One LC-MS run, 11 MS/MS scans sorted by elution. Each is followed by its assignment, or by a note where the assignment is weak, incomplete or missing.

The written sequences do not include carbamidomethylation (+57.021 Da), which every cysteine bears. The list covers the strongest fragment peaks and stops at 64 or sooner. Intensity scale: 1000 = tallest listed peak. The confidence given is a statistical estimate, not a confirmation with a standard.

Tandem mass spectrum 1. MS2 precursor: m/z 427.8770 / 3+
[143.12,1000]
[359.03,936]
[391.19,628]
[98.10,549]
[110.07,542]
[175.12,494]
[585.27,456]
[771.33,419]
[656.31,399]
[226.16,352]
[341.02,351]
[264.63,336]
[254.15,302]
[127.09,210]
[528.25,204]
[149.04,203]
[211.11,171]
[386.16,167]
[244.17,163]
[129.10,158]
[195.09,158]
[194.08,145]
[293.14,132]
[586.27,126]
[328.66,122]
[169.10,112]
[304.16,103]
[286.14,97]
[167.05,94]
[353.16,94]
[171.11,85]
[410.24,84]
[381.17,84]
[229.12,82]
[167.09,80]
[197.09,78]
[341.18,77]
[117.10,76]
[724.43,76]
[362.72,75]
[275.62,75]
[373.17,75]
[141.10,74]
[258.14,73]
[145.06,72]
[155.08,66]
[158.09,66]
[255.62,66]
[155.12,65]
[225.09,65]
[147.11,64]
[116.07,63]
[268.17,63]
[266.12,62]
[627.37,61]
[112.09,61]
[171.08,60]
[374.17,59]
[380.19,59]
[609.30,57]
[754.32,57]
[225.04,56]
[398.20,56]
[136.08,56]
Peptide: [Delta:H(2)C(2)]-VQSGLDAGHSER (90%)
PTMs: an acetaldehyde adduct on the N-terminus
Calculated mass: 1280.6109 Da
Mass error: -1.4 ppm
Explained intensity: 65%
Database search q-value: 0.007
Peak assignments: 98.10: a1, 110.07: imm(H), 112.09: imm(R-NH3), 143.12: internal GL-CO, 145.06: internal SG, 158.09: y1-NH3, 167.09: internal GH-CO, 171.11: internal GL, 175.12: y1, 195.09: internal GH, 226.16: a2, 229.12: internal LD, 254.15: b2, 255.62: y4-H2O++, 258.14: internal SGL, 264.63: y4++, 266.12: internal AGH, 286.14: internal GLD, 293.14: y5++, 304.16: y2, 328.66: y6++, 341.18: b3, 353.16: internal AGHS, 373.17: internal SGLD, 374.17: y3-NH3, 380.19: b4-H2O, 381.17: b4-NH3, 391.19: y3, 398.20: b4, 528.25: y4, 585.27: y5, 609.30: b6-NH3, 656.31: y6, 754.32: y7-NH3, 771.33: y7

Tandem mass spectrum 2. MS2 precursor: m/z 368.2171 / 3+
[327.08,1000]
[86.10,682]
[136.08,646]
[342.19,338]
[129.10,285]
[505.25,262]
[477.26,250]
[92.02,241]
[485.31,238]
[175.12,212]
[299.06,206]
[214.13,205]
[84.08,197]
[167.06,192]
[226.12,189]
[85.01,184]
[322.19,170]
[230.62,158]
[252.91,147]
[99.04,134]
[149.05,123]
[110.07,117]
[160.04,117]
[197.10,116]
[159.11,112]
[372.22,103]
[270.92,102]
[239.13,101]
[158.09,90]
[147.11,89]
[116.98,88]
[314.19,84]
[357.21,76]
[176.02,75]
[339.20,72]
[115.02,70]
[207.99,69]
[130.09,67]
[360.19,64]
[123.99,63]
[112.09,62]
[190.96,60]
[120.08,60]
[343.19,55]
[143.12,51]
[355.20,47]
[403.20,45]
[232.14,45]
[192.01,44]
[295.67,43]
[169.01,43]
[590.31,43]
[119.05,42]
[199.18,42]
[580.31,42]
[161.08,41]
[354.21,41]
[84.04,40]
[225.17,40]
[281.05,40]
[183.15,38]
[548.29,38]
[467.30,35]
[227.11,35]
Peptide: GRQYLLD[Dehydrated]KK (90%)
PTMs: dehydration on D7
Calculated mass: 1101.6295 Da
Mass error: -0.0 ppm
Explained intensity: 43%
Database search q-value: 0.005
Peak assignments: 84.04: imm(Q-NH3), 84.08: imm(K-NH3), 86.10: imm(L/I), 112.09: imm(R-NH3), 129.10: y1-H2O, 130.09: y1-NH3, 136.08: imm(Y), 147.11: y1, 197.10: b2-NH3, 214.13: b2, 314.19: a3, 339.20: internal LD[Dehydrated]K, 342.19: b3, 354.21: y3-H2O, 355.20: y3-NH3, 372.22: y3, 477.26: a4, 485.31: y4, 505.25: b4

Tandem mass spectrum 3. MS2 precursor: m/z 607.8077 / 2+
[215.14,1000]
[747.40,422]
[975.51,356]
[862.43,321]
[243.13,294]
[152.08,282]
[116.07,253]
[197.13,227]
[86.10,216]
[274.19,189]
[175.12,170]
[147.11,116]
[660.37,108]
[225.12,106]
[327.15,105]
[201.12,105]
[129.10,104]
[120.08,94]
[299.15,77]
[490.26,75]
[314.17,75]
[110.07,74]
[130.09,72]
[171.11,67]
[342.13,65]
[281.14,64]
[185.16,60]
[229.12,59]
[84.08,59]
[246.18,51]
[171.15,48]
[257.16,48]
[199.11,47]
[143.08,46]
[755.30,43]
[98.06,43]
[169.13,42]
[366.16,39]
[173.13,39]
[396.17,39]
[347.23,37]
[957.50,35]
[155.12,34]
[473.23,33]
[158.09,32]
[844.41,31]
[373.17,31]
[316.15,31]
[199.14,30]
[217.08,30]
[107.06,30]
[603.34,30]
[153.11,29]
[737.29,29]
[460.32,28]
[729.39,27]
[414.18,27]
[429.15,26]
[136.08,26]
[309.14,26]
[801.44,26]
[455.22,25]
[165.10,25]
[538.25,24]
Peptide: [Acetyl]-HFSPEDLTVK (70%)
Peak assignments: 84.08: imm(K-NH3), 86.10: imm(L/I), 110.07: imm(H), 120.08: imm(F), 129.10: y1-H2O, 130.09: y1-NH3, 147.11: y1, 152.08: a1, 246.18: y2, 299.15: a2, 309.14: b2-H2O, 327.15: b2, 342.13: internal PED, 347.23: y3, 396.17: b3-H2O, 414.18: b3, 737.29: b6-H2O, 755.30: b6, 801.44: y7

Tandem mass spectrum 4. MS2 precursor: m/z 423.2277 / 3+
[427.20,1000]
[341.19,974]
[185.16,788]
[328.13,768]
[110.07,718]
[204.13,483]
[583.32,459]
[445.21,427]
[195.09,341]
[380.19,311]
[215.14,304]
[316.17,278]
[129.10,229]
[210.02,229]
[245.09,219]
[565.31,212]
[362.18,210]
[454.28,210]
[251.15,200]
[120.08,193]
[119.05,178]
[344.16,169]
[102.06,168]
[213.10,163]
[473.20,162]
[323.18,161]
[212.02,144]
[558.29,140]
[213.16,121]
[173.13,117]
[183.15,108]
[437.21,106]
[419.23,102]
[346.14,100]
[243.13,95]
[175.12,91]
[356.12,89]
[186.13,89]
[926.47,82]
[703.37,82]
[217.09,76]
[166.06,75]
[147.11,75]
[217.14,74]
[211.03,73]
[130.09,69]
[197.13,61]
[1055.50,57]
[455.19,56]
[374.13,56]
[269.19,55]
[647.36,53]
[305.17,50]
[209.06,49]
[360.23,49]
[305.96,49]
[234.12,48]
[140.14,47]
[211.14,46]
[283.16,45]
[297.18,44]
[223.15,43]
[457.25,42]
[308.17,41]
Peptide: VLED[Dehydrated]FVEIHGK (75%); VLE[Dehydrated]DFVEIHGK (10%); VLEDFVE[Dehydrated]IHGK (5%)
Localization is not certain.
Peak assignments for the first candidate: 102.06: imm(E), 110.07: imm(H), 120.08: imm(F), 129.10: y1-H2O, 130.09: y1-NH3, 147.11: y1, 185.16: a2, 204.13: y2, 213.16: b2, 283.16: y5-H2O++, 308.17: internal IHG, 323.18: y3-H2O, 341.19: y3, 344.16: internal D[Dehydrated]FV, 356.12: internal ED[Dehydrated]F-H2O, 362.18: internal EIH-H2O, 374.13: internal ED[Dehydrated]F, 380.19: internal EIH, 437.21: internal EIHG, 454.28: y4, 565.31: y5-H2O, 583.32: y5, 926.47: y8

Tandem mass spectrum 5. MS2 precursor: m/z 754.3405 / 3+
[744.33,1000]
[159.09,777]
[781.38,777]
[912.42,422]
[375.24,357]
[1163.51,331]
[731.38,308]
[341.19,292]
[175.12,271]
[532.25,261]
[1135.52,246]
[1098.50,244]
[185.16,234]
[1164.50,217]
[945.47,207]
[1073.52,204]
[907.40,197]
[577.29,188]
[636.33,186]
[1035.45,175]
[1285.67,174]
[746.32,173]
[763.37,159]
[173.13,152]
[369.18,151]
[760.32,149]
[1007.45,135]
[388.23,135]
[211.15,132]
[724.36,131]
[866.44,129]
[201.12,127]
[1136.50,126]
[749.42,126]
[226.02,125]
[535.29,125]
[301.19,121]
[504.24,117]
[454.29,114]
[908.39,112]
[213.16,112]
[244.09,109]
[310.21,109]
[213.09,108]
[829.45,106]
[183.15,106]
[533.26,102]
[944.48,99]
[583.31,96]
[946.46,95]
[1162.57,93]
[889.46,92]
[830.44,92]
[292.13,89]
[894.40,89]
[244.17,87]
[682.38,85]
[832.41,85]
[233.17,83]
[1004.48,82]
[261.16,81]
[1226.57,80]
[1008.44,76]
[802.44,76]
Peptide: [Delta:H(2)C(2)]-RGEYPDYQQWMGFSDSIR (80%)
Peak assignments: 159.09: imm(W), 173.13: internal SI-CO, 175.12: y1, 201.12: internal SI, 213.09: internal PD, 292.13: internal YQ, 341.19: a3, 369.18: b3, 375.24: y3, 532.25: b4, 577.29: y5, 724.36: y6, 744.33: b6, 760.32: b12-H2O++, 763.37: y7-H2O, 781.38: y7, 894.40: y8-H2O, 907.40: b7, 912.42: y8, 1007.45: a8, 1035.45: b8, 1098.50: y9, 1163.51: b9, 1226.57: y10

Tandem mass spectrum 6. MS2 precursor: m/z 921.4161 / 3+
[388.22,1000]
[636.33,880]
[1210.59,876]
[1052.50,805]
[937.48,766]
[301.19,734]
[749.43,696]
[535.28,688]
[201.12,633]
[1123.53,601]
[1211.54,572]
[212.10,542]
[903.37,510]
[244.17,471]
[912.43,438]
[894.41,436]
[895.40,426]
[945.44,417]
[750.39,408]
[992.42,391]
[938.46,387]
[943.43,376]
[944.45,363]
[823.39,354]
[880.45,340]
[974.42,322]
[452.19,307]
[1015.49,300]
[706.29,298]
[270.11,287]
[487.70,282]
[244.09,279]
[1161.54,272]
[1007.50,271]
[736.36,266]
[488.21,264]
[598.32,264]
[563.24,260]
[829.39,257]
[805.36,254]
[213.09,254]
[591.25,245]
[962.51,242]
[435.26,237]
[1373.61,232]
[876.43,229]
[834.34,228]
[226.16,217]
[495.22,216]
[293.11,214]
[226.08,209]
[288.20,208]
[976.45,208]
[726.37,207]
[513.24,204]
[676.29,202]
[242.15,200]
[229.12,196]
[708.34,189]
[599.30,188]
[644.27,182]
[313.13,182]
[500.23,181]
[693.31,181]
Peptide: LPS[Phospho]NVDQSALSCSLSADGMLTFSGPK (90%)
PTMs: phosphorylation on S3
Calculated mass: 2761.2340 Da
Mass error: -2.7 ppm
Explained intensity: 51%
Peak assignments: 244.09: internal DQ, 244.17: y2, 301.19: y3, 388.22: y4, 535.28: y5, 591.25: b5, 636.33: y6, 706.29: b6, 736.36: b7-H3PO4, 749.43: y7, 823.39: b8-H3PO4, 829.39: y16++, 834.34: b7, 880.45: y8, 894.41: b9-H3PO4, 903.37: b8-H2O, 912.43: y18-H2O++, 937.48: y9, 992.42: b9, 1007.50: b10-H3PO4, 1052.50: y10, 1123.53: y11, 1210.59: y12

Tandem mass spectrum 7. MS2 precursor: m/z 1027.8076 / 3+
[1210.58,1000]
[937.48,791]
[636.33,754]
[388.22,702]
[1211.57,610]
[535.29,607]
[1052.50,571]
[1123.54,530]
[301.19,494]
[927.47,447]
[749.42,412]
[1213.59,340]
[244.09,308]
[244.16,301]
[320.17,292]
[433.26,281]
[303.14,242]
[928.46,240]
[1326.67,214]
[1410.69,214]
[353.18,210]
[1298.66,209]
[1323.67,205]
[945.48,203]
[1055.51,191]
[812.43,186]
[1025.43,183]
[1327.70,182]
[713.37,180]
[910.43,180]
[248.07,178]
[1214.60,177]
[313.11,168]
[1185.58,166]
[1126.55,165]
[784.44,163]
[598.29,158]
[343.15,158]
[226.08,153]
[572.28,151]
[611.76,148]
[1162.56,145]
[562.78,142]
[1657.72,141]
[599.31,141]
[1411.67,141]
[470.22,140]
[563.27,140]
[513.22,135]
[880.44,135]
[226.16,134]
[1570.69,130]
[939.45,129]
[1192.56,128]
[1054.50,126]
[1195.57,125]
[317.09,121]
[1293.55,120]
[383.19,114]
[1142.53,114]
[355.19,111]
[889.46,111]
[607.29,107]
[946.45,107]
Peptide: YRLPS[Phospho]NVDQSALSCSLSADGMLTFSGPK (95%)
PTMs: phosphorylation on S5
Calculated mass: 3080.3984 Da
Mass error: +0.8 ppm
Explained intensity: 67%
Peak assignments: 226.16: y2-H2O, 244.09: internal DQ, 244.16: y2, 248.07: internal SC, 301.19: y3, 303.14: b2-NH3, 320.17: b2, 388.22: y4, 433.26: b3, 513.22: b8++, 535.29: y5, 611.76: b10-H2O++, 636.33: y6, 713.37: b6-H3PO4, 749.42: y7, 812.43: b7-H3PO4, 910.43: b7, 927.47: b8-H3PO4, 937.48: y9, 1025.43: b8, 1052.50: y10, 1055.51: b9-H3PO4, 1123.54: y11, 1192.56: y12-H2O, 1210.58: y12, 1213.59: b11-H3PO4, 1293.55: b11-H2O, 1323.67: y13, 1326.67: b12-H3PO4, 1410.69: y14, 1570.69: y15, 1657.72: y16

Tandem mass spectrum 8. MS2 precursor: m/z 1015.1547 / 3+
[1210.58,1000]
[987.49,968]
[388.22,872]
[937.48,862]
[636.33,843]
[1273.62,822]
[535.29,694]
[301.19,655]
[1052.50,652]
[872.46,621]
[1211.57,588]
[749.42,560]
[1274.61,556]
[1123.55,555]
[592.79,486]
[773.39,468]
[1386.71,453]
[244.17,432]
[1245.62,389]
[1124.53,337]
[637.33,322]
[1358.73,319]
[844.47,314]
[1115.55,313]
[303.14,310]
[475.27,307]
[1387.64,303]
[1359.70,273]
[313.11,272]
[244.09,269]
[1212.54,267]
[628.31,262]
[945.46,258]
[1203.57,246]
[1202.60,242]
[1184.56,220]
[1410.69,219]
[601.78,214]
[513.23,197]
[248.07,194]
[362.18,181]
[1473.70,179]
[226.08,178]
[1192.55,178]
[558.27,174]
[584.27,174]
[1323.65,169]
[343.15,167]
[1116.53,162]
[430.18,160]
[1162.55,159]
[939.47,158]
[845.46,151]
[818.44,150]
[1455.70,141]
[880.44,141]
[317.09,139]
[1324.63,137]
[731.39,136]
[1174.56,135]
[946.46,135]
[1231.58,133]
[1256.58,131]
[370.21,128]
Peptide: [Acetyl]-YRLPSNVDQSALSCSLSADGMLTFSGPK (80%)
Peak assignments: 244.09: internal DQ, 244.17: y2, 248.07: internal SC, 301.19: y3, 362.18: b2, 370.21: y4-H2O, 388.22: y4, 475.27: b3, 513.23: internal PSNVD, 535.29: y5, 592.79: b10-H2O++, 601.78: b10++, 628.31: b11-H2O++, 636.33: y6, 749.42: y7, 773.39: b6, 844.47: a7, 872.46: b7, 937.48: y9, 987.49: b8, 1052.50: y10, 1115.55: b9, 1123.55: y11, 1184.56: b10-H2O, 1192.55: y12-H2O, 1202.60: b10, 1210.58: y12, 1245.62: a11, 1256.58: b11-NH3, 1273.62: b11, 1323.65: y13, 1386.71: b12, 1410.69: y14, 1455.70: b13-H2O

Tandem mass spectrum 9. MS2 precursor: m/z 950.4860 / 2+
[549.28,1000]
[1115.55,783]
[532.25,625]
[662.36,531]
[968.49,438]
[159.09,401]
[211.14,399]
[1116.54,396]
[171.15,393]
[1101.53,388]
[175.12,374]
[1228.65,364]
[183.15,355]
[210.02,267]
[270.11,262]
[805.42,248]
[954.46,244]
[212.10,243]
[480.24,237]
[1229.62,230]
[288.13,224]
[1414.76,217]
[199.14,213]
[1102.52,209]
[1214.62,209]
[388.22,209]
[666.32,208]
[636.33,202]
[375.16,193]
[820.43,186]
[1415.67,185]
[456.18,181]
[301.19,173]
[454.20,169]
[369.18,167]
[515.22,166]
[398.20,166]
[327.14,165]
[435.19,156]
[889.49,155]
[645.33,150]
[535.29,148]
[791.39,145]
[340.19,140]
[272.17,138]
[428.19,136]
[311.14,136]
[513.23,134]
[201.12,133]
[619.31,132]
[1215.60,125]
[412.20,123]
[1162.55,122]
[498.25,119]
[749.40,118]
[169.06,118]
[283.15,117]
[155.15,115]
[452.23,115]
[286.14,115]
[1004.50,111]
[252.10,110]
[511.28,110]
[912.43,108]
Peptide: VVEGTWIFYE[Methyl]LPNYR (80%); VVE[Methyl]GTWIFYELPNYR (5%)
Localization is not certain.
Peak assignments for the first candidate: 159.09: imm(W), 171.15: a2, 175.12: y1, 199.14: b2, 375.16: internal PNY, 435.19: y3-NH3, 532.25: y4-NH3, 549.28: y4, 645.33: y5-NH3, 662.36: y5, 805.42: y6, 968.49: y7, 1115.55: y8

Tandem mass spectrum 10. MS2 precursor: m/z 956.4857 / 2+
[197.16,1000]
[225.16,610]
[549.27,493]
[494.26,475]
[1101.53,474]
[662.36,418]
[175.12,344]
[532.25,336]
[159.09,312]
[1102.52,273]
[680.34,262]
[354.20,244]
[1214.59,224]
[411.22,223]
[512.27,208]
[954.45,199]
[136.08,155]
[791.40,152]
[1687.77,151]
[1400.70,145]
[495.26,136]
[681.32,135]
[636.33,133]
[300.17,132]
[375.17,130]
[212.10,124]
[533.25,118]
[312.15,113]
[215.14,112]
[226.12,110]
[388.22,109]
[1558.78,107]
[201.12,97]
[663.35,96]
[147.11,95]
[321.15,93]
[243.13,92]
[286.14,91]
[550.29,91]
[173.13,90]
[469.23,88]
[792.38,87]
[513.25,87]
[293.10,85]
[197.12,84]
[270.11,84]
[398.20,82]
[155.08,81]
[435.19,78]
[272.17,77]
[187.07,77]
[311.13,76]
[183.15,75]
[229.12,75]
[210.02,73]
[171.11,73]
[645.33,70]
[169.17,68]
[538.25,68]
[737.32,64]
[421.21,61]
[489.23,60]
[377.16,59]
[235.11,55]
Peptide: [Delta:H(2)C(2)]-VVEGTWIFYELPNYR (90%)
PTMs: an acetaldehyde adduct on the N-terminus
Calculated mass: 1910.9567 Da
Mass error: +0.1 ppm
Explained intensity: 68%
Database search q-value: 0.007
Peak assignments: 136.08: imm(Y), 159.09: imm(W), 175.12: y1, 187.07: internal EG, 197.16: a2, 201.12: internal VE-CO, 212.10: internal PN, 215.14: internal EL-CO, 225.16: b2, 229.12: internal VE, 243.13: internal EL, 300.17: internal WI, 321.15: y2-NH3, 354.20: b3, 375.17: internal PNY, 411.22: b4, 435.19: y3-NH3, 494.26: b5-H2O, 512.27: b5, 532.25: y4-NH3, 549.27: y4, 645.33: y5-NH3, 662.36: y5, 680.34: b6-H2O, 791.40: y6, 954.45: y7, 1101.53: y8, 1400.70: y10, 1558.78: y12

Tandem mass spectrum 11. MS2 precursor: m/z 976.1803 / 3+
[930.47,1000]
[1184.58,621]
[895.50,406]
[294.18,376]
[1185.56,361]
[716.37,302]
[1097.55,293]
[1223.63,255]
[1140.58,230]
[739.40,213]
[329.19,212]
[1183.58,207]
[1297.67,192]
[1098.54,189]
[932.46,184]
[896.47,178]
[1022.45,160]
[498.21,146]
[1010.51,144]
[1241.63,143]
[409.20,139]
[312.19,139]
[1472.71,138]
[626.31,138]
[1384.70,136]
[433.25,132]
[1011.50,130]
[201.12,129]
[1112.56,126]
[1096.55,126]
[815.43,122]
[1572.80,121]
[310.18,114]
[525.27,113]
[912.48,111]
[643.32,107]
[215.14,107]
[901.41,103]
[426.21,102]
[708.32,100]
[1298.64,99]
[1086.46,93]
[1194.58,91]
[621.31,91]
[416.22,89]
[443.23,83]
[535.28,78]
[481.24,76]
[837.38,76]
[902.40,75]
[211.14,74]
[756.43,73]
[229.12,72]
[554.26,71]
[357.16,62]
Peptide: YRIPADVDPLTITSSLSSDGVLTVN[Ammonia-loss]GPR (70%)
Peak assignments: 201.12: internal SL, 211.14: internal IP, 215.14: internal LT, 312.19: internal PLT, 329.19: y3, 426.21: y4, 433.25: b3, 525.27: y5, 626.31: y6, 716.37: b6, 739.40: y7, 815.43: b7, 895.50: y9, 930.47: b8, 1010.51: y10, 1097.55: y11, 1140.58: b10, 1184.58: y12, 1223.63: b11-H2O, 1241.63: b11, 1297.67: y13, 1384.70: y14, 1572.80: y16

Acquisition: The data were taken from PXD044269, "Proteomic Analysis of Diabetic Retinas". Biological source: Mus musculus. The study asks how diabetes changes the retinal proteome and O-glycoproteome in mice. Retinas from streptozotocin-induced diabetic and vehicle-treated control mice were taken 12 weeks after injection and analysed by global GeLC-MS/MS proteomics, with a separate O-glycan enriched workflow. Experimental condition: strain: C57BL/6J; material: retina; extract: global proteome (no glycan enrichment). The digesting enzyme was trypsin. Note that the data were acquired on LTQ Orbitrap Velos with HCD fragmentation.